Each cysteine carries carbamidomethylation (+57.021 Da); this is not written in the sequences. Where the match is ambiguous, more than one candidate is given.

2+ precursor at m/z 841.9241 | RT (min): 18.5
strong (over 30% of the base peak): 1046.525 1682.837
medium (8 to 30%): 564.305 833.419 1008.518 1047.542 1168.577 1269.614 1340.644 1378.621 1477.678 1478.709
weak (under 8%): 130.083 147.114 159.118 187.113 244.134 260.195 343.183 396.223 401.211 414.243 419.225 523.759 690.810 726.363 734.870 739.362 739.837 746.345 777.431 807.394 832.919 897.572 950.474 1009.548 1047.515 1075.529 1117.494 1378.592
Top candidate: VDKATCADTIYNAIK 99%
Chemical formula: C72H119N19O25S
Calculated monoisotopic mass: 1681.8345 Da
Matched intensity: 53%
Bonds covered: 9 of 14
Precursor neutral mass: 1681.834 Da
Order not shown by the fragments: V1-D2, D8-I10, Y11-A13
Peak annotations:
y1: 147.114
y2: 260.195
b4-H2O: 396.223
b4: 414.243
y13-NH3^2: 726.363
y13^2: 734.870
b7: 746.345
precursor-H2O^2: 832.919
precursor-NH3^2: 833.419
y9: 1008.518
a10: 1047.515
b10: 1075.529
y10: 1168.577
y11: 1269.614
y12: 1340.644
precursor: 1682.837

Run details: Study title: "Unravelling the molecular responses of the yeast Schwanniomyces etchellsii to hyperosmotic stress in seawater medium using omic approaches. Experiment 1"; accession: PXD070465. The sample: organism: Schwanniomyces etchellsii; strain: CECT 11406; material: yeast cells. The proteins underwent trypsin digestion. Data acquired on TripleTOF 6600+.